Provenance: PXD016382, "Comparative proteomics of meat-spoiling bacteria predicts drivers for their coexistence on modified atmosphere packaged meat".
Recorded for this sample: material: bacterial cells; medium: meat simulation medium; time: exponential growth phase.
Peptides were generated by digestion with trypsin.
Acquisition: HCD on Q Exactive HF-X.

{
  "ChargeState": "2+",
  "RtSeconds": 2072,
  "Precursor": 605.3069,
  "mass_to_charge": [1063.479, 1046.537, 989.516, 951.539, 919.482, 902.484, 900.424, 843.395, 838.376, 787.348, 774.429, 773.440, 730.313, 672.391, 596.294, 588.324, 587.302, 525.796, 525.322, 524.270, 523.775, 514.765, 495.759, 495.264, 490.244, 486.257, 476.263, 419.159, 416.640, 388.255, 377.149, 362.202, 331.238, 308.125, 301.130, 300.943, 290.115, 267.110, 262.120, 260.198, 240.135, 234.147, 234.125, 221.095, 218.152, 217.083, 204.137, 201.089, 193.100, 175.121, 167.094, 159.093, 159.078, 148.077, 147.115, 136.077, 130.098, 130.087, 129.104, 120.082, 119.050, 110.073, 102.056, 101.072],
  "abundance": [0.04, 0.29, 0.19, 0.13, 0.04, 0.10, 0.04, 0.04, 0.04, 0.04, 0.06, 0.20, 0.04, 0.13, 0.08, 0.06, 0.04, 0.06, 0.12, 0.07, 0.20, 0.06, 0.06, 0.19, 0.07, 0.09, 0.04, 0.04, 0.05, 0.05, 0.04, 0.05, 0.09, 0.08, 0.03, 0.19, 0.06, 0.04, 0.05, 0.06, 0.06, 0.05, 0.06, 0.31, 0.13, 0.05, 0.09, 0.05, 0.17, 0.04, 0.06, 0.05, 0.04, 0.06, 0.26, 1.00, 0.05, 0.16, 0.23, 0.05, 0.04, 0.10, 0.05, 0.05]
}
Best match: YGSETFH[Carbamidomethyl]ALK
Est. probability: 75%
Neutral mass: 1208.599 Da
Peaks accounted for:
136.077: imm(Y)
221.095: b2
1046.537: y9
147.115: y1
129.104: y1-H2O
773.440: y6
523.775: y9 2+
495.264: y8 2+
989.516: y8
193.100: a2
130.087: y1-NH3
672.391: y5
525.322: y4
110.073: imm(H)
902.484: y7
486.257: y8-H2O 2+
331.238: y3
308.125: b3
596.294: p-H2O 2+
260.198: y2
514.765: y9-H2O 2+
290.115: b3-H2O
120.082: imm(F)
217.083: int SE
102.056: imm(E)
419.159: b4-H2O